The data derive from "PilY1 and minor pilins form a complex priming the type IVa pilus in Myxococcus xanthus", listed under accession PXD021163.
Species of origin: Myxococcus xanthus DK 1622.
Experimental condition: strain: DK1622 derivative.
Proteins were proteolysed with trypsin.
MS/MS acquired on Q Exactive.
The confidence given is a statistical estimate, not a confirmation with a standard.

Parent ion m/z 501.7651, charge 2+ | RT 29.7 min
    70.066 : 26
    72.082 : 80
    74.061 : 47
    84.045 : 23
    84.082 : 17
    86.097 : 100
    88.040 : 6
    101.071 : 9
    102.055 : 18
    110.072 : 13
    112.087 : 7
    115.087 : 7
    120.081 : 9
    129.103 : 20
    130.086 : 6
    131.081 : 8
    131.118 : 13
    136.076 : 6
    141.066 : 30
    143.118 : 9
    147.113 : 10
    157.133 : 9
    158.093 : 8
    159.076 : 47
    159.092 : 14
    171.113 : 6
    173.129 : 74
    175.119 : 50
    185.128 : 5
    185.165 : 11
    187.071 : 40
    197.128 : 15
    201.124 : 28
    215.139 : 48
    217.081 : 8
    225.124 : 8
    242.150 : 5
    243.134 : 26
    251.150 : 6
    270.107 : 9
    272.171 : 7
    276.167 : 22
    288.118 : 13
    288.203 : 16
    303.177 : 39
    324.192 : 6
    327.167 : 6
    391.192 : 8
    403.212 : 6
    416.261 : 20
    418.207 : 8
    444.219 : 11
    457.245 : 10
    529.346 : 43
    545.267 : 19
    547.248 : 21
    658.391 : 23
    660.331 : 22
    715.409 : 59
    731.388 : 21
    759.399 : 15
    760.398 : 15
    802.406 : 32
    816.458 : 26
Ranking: {"ADTGELQLR": "99%"}
Modified residues: none; Formula: C41H71N13O16; Monoisotopic mass: 1001.5142 Da; Precursor error: +1.5 ppm; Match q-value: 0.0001; From protein: ABC transporter, ATP-binding protein (MXAN_2407, Q1D9P6); Residues: 55-63
Assigned peaks:
m/z 175.119: y1
m/z 288.203: y2
m/z 416.261: y3
m/z 529.346: y4
m/z 658.391: y5
m/z 715.409: y6
m/z 816.458: y7
m/z 187.071: b2
m/z 288.118: b3
m/z 158.093: y1-NH3
m/z 457.245: y8-H2O++
m/z 270.107: b3-H2O
m/z 159.076: a2
m/z 74.061: T immonium
m/z 84.045: E-H2O immonium
m/z 86.097: L/I immonium
m/z 88.040: D immonium
m/z 101.071: Q immonium
m/z 102.055: E immonium
m/z 112.087: R-NH3 immonium